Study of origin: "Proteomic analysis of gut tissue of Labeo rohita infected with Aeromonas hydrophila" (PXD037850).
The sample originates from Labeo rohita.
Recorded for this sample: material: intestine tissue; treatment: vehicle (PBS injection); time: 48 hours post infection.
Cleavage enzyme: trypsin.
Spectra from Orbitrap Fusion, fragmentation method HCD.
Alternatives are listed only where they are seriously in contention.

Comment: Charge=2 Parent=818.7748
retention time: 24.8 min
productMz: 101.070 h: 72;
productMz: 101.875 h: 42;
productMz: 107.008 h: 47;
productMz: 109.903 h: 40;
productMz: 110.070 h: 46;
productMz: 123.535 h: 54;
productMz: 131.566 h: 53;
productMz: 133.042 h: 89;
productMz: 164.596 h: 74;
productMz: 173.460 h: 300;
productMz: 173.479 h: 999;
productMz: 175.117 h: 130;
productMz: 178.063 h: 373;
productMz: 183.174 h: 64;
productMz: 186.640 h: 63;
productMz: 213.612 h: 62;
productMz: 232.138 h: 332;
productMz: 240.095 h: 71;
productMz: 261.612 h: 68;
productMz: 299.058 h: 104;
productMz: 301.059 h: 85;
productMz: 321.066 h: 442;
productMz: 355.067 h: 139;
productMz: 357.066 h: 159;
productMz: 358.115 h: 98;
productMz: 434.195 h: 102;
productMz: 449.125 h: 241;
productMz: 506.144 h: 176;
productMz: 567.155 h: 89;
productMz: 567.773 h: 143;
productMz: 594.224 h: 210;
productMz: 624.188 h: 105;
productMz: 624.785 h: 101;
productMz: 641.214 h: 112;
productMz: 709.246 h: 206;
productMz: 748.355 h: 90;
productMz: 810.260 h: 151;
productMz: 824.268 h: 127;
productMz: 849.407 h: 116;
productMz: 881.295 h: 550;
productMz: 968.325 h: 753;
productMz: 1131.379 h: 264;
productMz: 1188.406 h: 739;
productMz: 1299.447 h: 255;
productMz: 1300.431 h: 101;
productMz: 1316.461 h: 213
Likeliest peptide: C(cam)C(cam)QGYSGDDC(cam)SDGR, 99%
Mods: carbamidomethylation on C1, carbamidomethylation on C2 and carbamidomethylation on C10 | Formula: C59H89N21O28S3 | Calculated mass: 1635.5348 Da | Mass error: +0.1 ppm | Cleavages seen: 11 of 13 | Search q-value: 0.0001 | Source protein: EMILIN-1-like protein (ROHU_027317, A0A498LDT5) | Species: Labeo rohita | Neutral mass: 1635.535 Da
What each peak is: y1 (175.117) | y2 (232.138) | y4 (434.195) | y5 (594.224) | y6 (709.246) | y7 (824.268) | y8 (881.295) | y9 (968.325) | y10 (1131.379) | y11 (1188.406) | y12 (1316.461) | b2 (321.066) | b3 (449.125) | b4 (506.144) | y12-NH3 (1299.447) | a1 (133.042) | precursor-NH3 2+ (810.260) | Q immonium (101.070)